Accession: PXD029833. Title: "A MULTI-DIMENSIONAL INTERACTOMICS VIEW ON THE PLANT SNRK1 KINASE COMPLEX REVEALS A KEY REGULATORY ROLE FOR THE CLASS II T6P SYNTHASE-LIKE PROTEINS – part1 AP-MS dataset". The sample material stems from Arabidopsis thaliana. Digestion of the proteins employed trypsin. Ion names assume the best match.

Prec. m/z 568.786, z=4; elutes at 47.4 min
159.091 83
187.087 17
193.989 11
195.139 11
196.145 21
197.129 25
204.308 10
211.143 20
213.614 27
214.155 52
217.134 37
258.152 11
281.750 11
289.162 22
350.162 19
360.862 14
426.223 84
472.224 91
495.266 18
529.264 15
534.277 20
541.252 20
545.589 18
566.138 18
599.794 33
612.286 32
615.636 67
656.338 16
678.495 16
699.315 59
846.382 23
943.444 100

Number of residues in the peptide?
It has 19 residues.

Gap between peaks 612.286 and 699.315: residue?
With a residue mass of 87.032, serine (S) matches the gap of 87.029.

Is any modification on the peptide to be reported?
Modifications to report: none.

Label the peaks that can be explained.
- y3+ +GGR, 289.162
- y4+ +H, 426.223
- y4++, 213.614
- y5+ +D, 541.252
- y6+ +A, 612.286
- y7+ +S, 699.315
- y7++, 350.162
- y8+ +F, 846.382
- y9+ +P, 943.444
- y9++, 472.224
- y14+++, 545.589
- y16+++ +PL, 615.636
- b8-H2O++, 534.277
- b9-H2O++, 599.794
- b10-H2O++, 656.338
- a2+, 214.155
- internal PL, 211.143
- immonium W, 159.091

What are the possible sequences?
#1 QIWPLFHYMLPFSADHGGR (99%)

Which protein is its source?
Probable alpha,alpha-trehalose-phosphate synthase [UDP-forming] 7 (TPS7, Q9LMI0), residues 151 to 169.